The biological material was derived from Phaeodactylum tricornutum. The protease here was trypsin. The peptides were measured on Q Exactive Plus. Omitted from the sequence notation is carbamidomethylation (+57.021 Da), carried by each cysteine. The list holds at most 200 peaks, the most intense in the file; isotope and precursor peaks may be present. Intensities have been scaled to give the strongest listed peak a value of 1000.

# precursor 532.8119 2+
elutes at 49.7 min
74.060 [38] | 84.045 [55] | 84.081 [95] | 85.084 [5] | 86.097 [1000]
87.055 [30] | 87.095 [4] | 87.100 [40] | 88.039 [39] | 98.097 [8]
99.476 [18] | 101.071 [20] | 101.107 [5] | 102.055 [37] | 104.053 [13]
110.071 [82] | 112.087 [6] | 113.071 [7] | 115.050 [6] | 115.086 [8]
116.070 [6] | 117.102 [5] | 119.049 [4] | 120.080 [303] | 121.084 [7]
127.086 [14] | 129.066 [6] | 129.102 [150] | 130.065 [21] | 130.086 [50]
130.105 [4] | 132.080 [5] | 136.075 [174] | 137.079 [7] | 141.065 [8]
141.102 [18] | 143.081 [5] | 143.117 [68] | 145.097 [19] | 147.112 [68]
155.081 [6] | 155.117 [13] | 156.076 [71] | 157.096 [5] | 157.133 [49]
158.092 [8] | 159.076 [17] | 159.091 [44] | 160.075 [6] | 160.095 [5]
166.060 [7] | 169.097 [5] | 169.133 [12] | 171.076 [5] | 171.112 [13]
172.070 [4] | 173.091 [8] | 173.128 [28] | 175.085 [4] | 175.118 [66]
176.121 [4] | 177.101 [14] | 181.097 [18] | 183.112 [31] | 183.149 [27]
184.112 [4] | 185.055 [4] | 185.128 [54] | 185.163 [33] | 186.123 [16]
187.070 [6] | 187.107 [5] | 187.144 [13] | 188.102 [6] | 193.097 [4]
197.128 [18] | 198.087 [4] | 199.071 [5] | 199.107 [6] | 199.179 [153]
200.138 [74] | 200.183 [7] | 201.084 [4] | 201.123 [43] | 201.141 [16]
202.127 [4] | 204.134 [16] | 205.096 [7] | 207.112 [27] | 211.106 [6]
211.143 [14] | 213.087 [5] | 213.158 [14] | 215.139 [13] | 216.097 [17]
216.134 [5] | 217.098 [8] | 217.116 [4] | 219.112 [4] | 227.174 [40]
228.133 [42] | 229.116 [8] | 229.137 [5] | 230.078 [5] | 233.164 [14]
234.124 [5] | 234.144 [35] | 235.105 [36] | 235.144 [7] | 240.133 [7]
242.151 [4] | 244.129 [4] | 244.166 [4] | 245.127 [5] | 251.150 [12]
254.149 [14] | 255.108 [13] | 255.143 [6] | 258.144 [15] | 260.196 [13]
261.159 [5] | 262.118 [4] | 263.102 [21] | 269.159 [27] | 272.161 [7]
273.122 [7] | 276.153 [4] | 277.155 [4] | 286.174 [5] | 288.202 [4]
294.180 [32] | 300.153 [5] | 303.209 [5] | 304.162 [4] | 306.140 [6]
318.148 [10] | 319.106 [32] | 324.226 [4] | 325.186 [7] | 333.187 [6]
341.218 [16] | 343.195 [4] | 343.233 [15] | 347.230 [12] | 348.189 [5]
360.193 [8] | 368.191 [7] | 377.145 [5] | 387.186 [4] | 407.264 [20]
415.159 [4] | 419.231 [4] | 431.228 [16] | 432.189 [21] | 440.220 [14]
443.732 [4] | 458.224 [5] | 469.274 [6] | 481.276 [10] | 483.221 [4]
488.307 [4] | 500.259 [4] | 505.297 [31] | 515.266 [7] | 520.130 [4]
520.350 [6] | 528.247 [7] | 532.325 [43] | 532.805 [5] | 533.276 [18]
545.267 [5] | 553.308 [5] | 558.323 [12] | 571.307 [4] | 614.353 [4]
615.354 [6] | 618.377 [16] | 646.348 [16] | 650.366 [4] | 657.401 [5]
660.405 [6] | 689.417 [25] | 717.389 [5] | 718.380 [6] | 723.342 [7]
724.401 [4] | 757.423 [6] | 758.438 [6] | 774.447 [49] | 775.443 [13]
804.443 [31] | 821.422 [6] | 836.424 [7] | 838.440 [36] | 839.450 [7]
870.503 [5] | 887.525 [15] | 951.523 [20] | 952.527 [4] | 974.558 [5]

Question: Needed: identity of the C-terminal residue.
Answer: Lysine [K].

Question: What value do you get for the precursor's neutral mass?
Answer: 1063.609 Da, from (m/z − 1.00728) × 2.

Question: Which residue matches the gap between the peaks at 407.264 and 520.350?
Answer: It works out to 113.086, which fits leucine or isoleucine (L/I) (residue mass 113.084).

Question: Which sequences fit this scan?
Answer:
* ILNGM[Oxidation]ILFK, 0.99

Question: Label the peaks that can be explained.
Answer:
  86.097 immonium L/I
  120.080 immonium F
  199.179 a2
  129.102 y1-H2O
  84.081 immonium K-NH3
  200.138 int LN-CO
  147.112 y1
  130.086 y1-NH3
  774.447 y7-CH4SO
  228.133 int LN
  87.100 immonium L/I iso1
  227.174 b2
  838.440 y7
  319.106 int NGM[Oxidation]
  294.180 y2
  87.055 immonium N
  432.189 int LNGM[Oxidation]
  407.264 y3
  951.523 y8
  341.218 b3
  431.228 int GM[Oxidation]IL
  887.525 y8-CH4SO
  233.164 int LF-CO
  104.053 immonium M
  318.148 int GM[Oxidation]I
  481.276 b5-CH4SO
  528.247 b5-NH3
  121.084 immonium F iso1
  200.183 a2 iso1
  839.450 y7 iso1
  660.405 y6-CH4SO
  520.350 y4
  821.422 y7-NH3
  101.107 immonium K
  545.267 b5
  261.159 int LF
  85.084 immonium K-NH3 iso1
  229.137 int LN iso1
  130.105 y1-H2O iso1
  724.401 y6
  952.527 y8 iso1
  172.070 int NG